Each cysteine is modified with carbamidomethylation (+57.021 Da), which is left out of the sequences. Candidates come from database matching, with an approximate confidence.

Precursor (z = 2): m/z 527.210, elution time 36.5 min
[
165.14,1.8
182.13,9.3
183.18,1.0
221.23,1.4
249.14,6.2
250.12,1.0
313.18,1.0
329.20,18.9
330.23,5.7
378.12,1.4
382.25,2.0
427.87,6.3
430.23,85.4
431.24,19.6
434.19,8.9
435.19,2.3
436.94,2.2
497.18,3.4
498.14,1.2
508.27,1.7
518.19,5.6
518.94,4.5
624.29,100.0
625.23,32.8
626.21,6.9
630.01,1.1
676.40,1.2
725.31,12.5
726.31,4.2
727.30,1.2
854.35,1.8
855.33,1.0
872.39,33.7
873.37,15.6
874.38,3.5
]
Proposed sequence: GCCFVTFY
Assignment confidence: confident
Runners-up: none
Cleavages seen: 4 of 7
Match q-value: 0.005
Measured neutral mass: 1052.405 Da
Ion assignments: y1 = 182.13 | y2 = 329.20 | b3 = 378.12 | y3 = 430.23 | y3 13C = 431.24 | a4 = 497.18 | prec-H2O²⁺ = 518.19 | b5 = 624.29 | b5 13C = 625.23 | b6 = 725.31 | b6 13C = 726.31 | b7-H2O = 854.35 | b7-H2O 13C = 855.33 | b7 = 872.39 | b7 13C = 873.37

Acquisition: The sample analysed here came from Homo sapiens. Experimental condition: strain: MCF-10A; material: cells, GFP-CELF1 immunoprecipitate gel band; genotype: overexpression of GFP-tagged wild-type CELF1; extract: trypsin digest. The digesting enzyme was trypsin. Peptides were fragmented with CID and the spectra were recorded on Orbitrap Fusion Lumos. The fragment scans are low resolution (about ±0.5 m/z).